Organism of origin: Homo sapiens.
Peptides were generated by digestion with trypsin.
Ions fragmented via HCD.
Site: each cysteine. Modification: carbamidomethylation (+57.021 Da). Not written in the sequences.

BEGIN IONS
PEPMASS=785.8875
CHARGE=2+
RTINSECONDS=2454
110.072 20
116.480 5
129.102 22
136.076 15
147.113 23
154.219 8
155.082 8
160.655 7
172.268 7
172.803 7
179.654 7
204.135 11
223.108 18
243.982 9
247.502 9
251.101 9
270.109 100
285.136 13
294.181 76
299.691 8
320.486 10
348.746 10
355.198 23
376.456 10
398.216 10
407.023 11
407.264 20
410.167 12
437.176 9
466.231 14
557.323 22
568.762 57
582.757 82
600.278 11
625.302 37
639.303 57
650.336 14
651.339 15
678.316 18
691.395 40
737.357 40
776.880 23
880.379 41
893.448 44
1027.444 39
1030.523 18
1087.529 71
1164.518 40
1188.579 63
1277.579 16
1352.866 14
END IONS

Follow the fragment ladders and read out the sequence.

With a charge of 2+, the precursor at m/z 785.8875 amounts to 1569.760 Da as a neutral molecule.

From the C-terminus, the y series, with water plus one proton (19.018) as its origin:
y1 147.113: +128.095 = K
y2 294.181: +147.068 = F
y3 407.264: +113.083 = L/I
y5 691.395: +284.131 = a gap that may be F + H (this step gives no order)
y7 893.448: +202.053 = a gap that may be D + S (this step gives no order)
y8 1030.523: +137.075 = H
y9 1087.529: +57.006 = G
y10 1188.579: +101.050 = T
Delta (MH+ - last y): 382.19 = a gap of unknown composition

b-ion series, N-terminus onward, starting at 1.007 (a proton):
b2 155.082: +154.075 = a gap that may be G + P (this step gives no order)
b3 270.109: +115.027 = D
b? 678.316: +408.207 = a gap of unknown composition
b? 880.379: +202.063 = a gap that may be A + M, or D + S (this step gives no order)
b? 1027.444: +147.065 = F
b? 1164.518: +137.074 = H
Delta mass, final b ion to full peptide (MH+ minus water): 388.24 = a gap of unknown composition

From b 270.109, y 1188.579 and the neutral mass: 113.09 = L/I

Reading, N- to C-terminus: <154.075>DLTGH<202.063>FHLFK (unresolved stretches are given as masses). Mass does not tell L from I, so L stands for either.

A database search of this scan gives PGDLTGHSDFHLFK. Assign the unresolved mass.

154.075: PG, 154.074 by calculation
202.063: SD, 202.059 by calculation
Its calculated mass is 1569.758 Da, and the precursor gives 1569.760.

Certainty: 0.99
Identified fragments: imm. H at 110.072, y1-H2O at 129.102, y1 at 147.113, b2 at 155.082, b3 at 270.109, int FH at 285.136, y2 at 294.181, int FHL at 398.216, y3 at 407.264, b5-H2O at 466.231, b11^2 at 582.757, b12^2 at 639.303, y11^2 at 651.339, b7 at 678.316, y5 at 691.395, y13^2 at 737.357, precursor-H2O^2 at 776.880, b9 at 880.379, y7 at 893.448, b10 at 1027.444, y8 at 1030.523, y9 at 1087.529, b11 at 1164.518, y10 at 1188.579, b12 at 1277.579